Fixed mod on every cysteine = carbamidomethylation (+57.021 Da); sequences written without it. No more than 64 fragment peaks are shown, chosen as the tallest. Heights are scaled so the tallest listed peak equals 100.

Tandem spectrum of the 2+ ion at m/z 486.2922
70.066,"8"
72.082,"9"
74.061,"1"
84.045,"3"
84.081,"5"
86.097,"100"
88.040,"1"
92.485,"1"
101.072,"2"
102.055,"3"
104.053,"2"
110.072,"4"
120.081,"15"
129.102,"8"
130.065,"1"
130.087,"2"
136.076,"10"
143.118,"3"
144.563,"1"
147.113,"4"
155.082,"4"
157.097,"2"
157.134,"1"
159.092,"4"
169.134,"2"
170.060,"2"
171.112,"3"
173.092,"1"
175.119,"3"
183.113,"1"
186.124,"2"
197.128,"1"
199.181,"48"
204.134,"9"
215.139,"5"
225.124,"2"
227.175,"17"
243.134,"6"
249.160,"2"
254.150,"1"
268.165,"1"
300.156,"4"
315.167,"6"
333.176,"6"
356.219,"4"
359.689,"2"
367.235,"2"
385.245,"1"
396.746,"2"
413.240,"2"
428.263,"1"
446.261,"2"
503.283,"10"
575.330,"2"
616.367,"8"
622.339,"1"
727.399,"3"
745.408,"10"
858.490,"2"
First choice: LLELGLEGK
Confidence: 99%
Mods: none
Formula: C44H78N10O14
Calculated monoisotopic mass: 970.5699 Da
Matched intensity: 74%
Protein match: Aminopeptidase (erap2, A0A8C4I2H7)
Location: 831-839
Order not fixed by the main ion series: none
Peak labels: 84.045 immonium E-H2O, 84.081 immonium K-NH3, 86.097 immonium L/I, 102.055 immonium E, 129.102 y(1)-H2O, 130.087 y(1)-NH3, 143.118 int. LG-CO, 147.113 y(1), 171.112 int. LG, 186.124 y(2)-H2O, 199.181 a(2), 204.134 y(2), 215.139 int. LE-CO, 225.124 int. LE-H2O, 227.175 b(2), 243.134 int. LE, 300.156 int. ELG, 315.167 y(3)-H2O, 333.176 y(3), 356.219 b(3), 413.240 int. LELG, 446.261 y(4), 503.283 y(5), 616.367 y(6), 727.399 y(7)-H2O, 745.408 y(7), 858.490 y(8)

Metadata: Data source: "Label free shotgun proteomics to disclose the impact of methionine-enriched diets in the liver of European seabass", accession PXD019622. Source organism: Dicentrarchus labrax. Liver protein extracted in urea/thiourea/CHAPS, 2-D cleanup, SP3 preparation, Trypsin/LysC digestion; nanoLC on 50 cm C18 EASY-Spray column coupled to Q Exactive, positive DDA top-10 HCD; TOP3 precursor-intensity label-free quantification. enzyme=trypsin. Note that the instrument was Q Exactive.